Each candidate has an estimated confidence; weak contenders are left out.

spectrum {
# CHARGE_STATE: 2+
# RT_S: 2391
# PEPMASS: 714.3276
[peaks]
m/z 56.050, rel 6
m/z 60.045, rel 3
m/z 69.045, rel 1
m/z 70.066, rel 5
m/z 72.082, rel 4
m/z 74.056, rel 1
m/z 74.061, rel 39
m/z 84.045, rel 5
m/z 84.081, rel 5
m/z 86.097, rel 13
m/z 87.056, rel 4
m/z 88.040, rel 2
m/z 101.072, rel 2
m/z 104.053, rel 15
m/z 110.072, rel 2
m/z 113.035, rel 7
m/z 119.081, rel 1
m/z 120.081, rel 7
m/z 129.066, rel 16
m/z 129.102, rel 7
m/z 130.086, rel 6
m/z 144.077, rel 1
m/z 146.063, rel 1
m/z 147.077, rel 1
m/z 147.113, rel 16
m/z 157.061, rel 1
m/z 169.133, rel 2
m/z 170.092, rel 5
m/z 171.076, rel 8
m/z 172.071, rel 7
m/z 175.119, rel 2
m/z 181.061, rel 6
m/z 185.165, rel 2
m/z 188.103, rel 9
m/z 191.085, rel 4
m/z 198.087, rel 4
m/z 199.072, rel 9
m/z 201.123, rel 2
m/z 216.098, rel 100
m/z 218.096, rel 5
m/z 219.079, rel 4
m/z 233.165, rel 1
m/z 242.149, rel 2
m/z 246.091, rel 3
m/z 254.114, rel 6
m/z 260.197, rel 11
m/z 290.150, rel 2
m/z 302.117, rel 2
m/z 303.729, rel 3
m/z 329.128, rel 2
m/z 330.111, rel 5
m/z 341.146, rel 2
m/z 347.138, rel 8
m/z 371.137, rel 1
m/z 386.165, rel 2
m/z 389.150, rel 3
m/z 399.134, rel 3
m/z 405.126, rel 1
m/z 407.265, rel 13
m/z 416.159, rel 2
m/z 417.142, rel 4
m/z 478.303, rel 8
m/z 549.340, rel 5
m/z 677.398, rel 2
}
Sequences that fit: {"TNMSSDDQAAFLK": "99%"}
PTMs: none
Calculated mass: 1426.6398 Da
Share of listed intensity explained: 75%
Termini: one end was not made by the enzyme
Order not fixed by the main ion series: T1-N2, S4-D7
Ions assigned:
- 60.05: immonium S
- 74.06: a1
- 84.05: immonium Q-NH3
- 84.08: immonium K-NH3
- 86.10: immonium L/I
- 87.06: immonium N
- 88.04: immonium D
- 101.07: immonium Q
- 104.05: immonium M
- 120.08: immonium F
- 129.10: y1-H2O
- 130.09: y1-NH3
- 147.11: y1
- 188.10: a2
- 191.09: internal MS-CO
- 198.09: b2-H2O
- 199.07: b2-NH3
- 216.10: b2
- 218.10: internal NM-CO
- 219.08: internal MS
- 246.09: internal NM
- 260.20: y2
- 290.15: internal AAF
- 329.13: b3-H2O
- 330.11: b3-NH3
- 347.14: b3
- 386.17: internal DQAA
- 405.13: internal SSDD
- 407.27: y3
- 416.16: b4-H2O
- 417.14: b4-NH3
- 478.30: y4
- 549.34: y5
- 677.40: y6

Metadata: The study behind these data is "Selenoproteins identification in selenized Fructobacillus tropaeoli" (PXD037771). Source species: Fructobacillus tropaeoli. Proteolytic enzyme: trypsin. The spectra come from Q Exactive HF, and fragmentation was by HCD.